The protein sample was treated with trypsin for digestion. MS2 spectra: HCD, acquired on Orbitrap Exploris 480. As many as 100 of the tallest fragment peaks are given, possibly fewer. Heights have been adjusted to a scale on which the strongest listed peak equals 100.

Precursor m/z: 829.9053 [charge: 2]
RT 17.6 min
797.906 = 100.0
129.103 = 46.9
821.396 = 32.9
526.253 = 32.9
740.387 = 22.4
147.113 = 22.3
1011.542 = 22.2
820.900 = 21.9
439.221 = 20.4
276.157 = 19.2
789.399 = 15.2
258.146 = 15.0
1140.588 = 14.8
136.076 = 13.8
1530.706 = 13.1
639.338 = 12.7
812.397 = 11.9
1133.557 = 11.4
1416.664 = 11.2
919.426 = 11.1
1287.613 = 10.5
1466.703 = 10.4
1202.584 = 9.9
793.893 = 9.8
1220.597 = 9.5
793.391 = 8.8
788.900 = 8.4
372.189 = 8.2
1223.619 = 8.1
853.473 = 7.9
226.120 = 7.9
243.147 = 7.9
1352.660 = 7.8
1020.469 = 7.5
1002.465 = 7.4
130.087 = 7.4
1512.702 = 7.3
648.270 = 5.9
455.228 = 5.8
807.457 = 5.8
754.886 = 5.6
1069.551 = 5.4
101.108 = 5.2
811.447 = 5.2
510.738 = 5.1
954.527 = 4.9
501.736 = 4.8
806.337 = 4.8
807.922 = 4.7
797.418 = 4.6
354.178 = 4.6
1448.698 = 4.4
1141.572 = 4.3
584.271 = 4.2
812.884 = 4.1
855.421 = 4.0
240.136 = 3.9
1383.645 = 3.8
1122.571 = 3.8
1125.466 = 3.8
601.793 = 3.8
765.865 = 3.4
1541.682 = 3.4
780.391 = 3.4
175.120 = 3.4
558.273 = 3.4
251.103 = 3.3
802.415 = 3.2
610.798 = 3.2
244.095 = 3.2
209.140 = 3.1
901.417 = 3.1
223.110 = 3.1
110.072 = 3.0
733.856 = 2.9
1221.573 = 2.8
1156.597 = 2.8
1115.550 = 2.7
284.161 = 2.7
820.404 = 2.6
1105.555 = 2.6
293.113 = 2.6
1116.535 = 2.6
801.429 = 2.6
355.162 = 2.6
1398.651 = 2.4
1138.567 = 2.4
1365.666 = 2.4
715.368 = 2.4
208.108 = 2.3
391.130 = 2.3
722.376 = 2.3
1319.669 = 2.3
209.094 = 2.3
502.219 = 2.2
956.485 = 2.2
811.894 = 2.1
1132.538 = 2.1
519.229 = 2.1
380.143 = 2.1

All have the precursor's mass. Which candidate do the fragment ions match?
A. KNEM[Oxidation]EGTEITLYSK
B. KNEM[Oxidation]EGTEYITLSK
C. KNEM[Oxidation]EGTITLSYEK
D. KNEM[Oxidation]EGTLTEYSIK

C. Match counts for b and y ions: 15 for A, 15 for B, 27 for C and 20 for D.

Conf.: 0.99
Explained peaks:
m/z 147.11: y1
m/z 276.16: y2
m/z 439.22: y3
m/z 526.25: y4
m/z 639.34: y5
m/z 740.39: y6
m/z 853.47: y7
m/z 954.53: y8
m/z 1011.54: y9
m/z 1140.59: y10
m/z 1287.61: y11
m/z 1416.66: y12
m/z 1530.71: y13
m/z 765.87: y13²⁺
m/z 243.15: b2
m/z 372.19: b3
m/z 519.23: b4
m/z 648.27: b5
m/z 806.34: b7
m/z 919.43: b8
m/z 1020.47: b9
m/z 510.74: b9²⁺
m/z 1133.56: b10
m/z 1220.60: b11
m/z 610.80: b11²⁺
m/z 1383.65: b12
m/z 1512.70: b13
m/z 129.10: y1-H2O
m/z 130.09: y1-NH3
m/z 258.15: y2-H2O
m/z 722.38: y6-H2O
m/z 1122.57: y10-H2O
m/z 1223.62: y11-CH4SO
m/z 1352.66: y12-CH4SO
m/z 1398.65: y12-H2O
m/z 1466.70: y13-CH4SO
m/z 733.86: y13-CH4SO²⁺
m/z 226.12: b2-NH3
m/z 354.18: b3-H2O
m/z 355.16: b3-NH3
m/z 455.23: b4-CH4SO
m/z 584.27: b5-CH4SO
m/z 855.42: b8-CH4SO
m/z 901.42: b8-H2O
m/z 1002.47: b9-H2O
m/z 501.74: b9-H2O²⁺
m/z 1069.55: b10-CH4SO
m/z 1115.55: b10-H2O
m/z 1116.54: b10-NH3
m/z 558.27: b10-H2O²⁺
m/z 1156.60: b11-CH4SO
m/z 1202.58: b11-H2O
m/z 601.79: b11-H2O²⁺
m/z 1448.70: b13-CH4SO
m/z 101.11: a1
m/z 1105.56: a10
m/z 797.91: precursor-CH4SO²⁺
m/z 820.90: precursor-H2O²⁺
m/z 821.40: precursor-NH3²⁺
m/z 223.11: int SY-CO
m/z 244.10: int NE
m/z 251.10: int SY
m/z 293.11: int YE
m/z 391.13: int NEM[Oxidation]
m/z 136.08: immonium Y